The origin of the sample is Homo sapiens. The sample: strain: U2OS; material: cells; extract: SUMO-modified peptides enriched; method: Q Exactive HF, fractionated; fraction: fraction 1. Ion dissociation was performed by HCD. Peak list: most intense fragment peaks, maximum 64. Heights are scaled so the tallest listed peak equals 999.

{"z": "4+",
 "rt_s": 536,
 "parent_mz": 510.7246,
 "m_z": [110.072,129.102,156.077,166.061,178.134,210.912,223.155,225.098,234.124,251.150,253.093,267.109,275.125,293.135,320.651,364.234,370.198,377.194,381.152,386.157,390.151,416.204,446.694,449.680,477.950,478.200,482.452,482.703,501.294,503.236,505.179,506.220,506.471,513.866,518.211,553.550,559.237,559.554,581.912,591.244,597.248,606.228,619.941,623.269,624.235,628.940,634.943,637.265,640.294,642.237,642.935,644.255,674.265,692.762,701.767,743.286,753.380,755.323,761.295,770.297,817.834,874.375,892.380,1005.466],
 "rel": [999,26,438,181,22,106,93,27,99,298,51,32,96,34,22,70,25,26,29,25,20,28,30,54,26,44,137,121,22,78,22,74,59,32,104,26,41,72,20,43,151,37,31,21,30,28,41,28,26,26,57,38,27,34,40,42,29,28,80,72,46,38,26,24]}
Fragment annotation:
156.08 → y(1) +H
293.14 → y(2) +H
559.24 → y(4) +HE
674.27 → y(5) +D
761.30 → y(6) +S
381.15 → y(6)++
449.68 → y(7)++ +H
518.21 → y(8)++ +H
644.26 → y(10)++ +HD
701.77 → y(11)++ +D
770.30 → y(12)++ +H
513.87 → y(12)+++
559.55 → y(13)+++ +H
597.25 → y(14)+++ +I
642.94 → y(15)+++ +H
482.45 → y(15)++++
251.15 → b(2) +IH
364.23 → b(3) +I
501.29 → b(4) +H
753.38 → b(6) +HD
377.19 → b(6)++
1005.47 → b(8) +HD
503.24 → b(8)++
640.29 → b(10)++ +HH
874.38 → b(14)++
628.94 → b(15)+++ +H
275.13 → y(2)-H2O
743.29 → y(6)-H2O
692.76 → y(11)-H2O++
223.16 → a(2)
506.22 → precursor-H2O++++
506.47 → precursor-NH3++++
225.10 → HS internal
253.09 → HD internal
267.11 → HE internal
390.15 → HHD internal
505.18 → HDHD internal
110.07 → Imm-H
482.70 → y(15)++++ isotope
What it could be:
* IHIHHDHDHHSDHEHH: secure
Modified residues: none
Source protein: Zinc transporter ZIP6 (SLC39A6, Q13433)
Protein's organism: Homo sapiens
Order taken from the database: H7-D8, H13-E14